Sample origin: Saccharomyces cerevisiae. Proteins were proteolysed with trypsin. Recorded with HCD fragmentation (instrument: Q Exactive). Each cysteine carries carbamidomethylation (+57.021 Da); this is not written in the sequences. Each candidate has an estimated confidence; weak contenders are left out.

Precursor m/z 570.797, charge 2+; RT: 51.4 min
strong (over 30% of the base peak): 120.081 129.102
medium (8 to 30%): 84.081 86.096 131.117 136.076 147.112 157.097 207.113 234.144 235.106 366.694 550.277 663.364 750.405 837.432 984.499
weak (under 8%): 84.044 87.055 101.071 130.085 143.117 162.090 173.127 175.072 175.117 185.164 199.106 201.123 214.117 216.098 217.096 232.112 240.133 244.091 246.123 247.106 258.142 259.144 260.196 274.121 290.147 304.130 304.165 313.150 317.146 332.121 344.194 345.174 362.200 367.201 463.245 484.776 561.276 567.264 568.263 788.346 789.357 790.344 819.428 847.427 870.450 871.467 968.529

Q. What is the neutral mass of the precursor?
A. In daltons, 1139.579, from (m/z − 1.00728) × 2.

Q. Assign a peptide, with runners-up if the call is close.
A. GVFSSISTQSK
Match confidence: firm

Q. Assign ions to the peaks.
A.
* 147.112 = y1
* 234.144 = y2
* 362.200 = y3
* 463.245 = y4
* 550.277 = y5
* 663.364 = y6
* 750.405 = y7
* 837.432 = y8
* 984.499 = y9
* 157.097 = b2
* 304.165 = b3
* 130.085 = y1-NH3
* 344.194 = y3-H2O
* 345.174 = y3-NH3
* 366.694 = y7-H2O^2+
* 819.428 = y8-H2O
* 129.102 = a2
* 173.127 = SI-CO internal
* 175.072 = SS internal
* 201.123 = SI internal
* 207.113 = FS-CO internal
* 216.098 = QS internal
* 217.096 = FS-H2O internal
* 235.106 = FS internal
* 317.146 = STQ internal
* 84.044 = imm. Q-NH3
* 84.081 = imm. K-NH3
* 86.096 = imm. L/I
* 101.071 = imm. Q
* 120.081 = imm. F

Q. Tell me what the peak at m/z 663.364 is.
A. The ion y6 gives the peak at m/z 663.364; it corresponds to the last 6 residues (ISTQSK), charge 1+.

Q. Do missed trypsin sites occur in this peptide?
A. It has none.